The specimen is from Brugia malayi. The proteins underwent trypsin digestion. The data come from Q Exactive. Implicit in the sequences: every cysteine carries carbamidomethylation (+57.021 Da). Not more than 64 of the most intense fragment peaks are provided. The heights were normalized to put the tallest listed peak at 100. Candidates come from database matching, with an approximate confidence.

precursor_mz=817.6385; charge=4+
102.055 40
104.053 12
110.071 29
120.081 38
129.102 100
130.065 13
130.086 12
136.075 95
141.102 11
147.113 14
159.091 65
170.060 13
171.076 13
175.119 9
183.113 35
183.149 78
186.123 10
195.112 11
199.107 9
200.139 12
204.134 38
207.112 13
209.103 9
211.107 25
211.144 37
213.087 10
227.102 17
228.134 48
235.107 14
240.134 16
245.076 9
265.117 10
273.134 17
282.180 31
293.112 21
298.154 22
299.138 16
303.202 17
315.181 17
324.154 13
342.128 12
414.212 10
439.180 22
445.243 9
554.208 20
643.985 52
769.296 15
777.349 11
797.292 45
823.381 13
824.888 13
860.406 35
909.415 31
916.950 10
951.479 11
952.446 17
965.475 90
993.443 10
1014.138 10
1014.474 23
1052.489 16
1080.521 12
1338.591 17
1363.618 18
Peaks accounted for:
- y1+ +K, 147.113
- y2+ +G, 204.134
- y3+ +V, 303.202
- y7+, 823.381
- y8+ +K, 951.479
- y9+ +E, 1080.521
- y13++, 824.888
- y14++ +A, 860.406
- y15++ +I, 916.950
- y16++ +P, 965.475
- y16+++, 643.985
- y24++, 1363.618
- y24+++, 909.415
- y26+++ +WK, 1014.138
- b2+ +LN, 228.134
- b3+ +W, 414.212
- b12+, 1338.591
- y1-H2O+, 129.102
- y1-NH3+, 130.086
- y2-H2O+, 186.123
- b2-NH3+, 211.107
- a2+, 200.139
- internal PI-CO, 183.149
- internal PP, 195.112
- internal PE-CO, 199.107
- internal AY-CO, 207.112
- internal PI, 211.144
- internal PE, 227.102
- internal AY, 235.107
- internal ED, 245.076
- internal YE-CO, 265.117
- internal PIA, 282.180
- internal YE, 293.112
- internal WK, 315.181
- internal PPE, 324.154
- internal PED, 342.128
- internal PPED, 439.180
- internal PIAY, 445.243
- internal PPEDD, 554.208
- E immonium, 102.055
- F immonium, 120.081
- Y immonium, 136.075
- W immonium, 159.091
- y26+++ isotope, 1014.474
Interpretation: LNWKPPEDDGGEPIAYYEIEKFDEEVGK
Probability correct: 90%
Lower-ranked matches: none
PTMs: none
Monoisotopic mass: 3266.5296 Da
Error: -1.4 ppm
Bond coverage: 13 of 27
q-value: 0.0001
Measured neutral mass: 3266.525 Da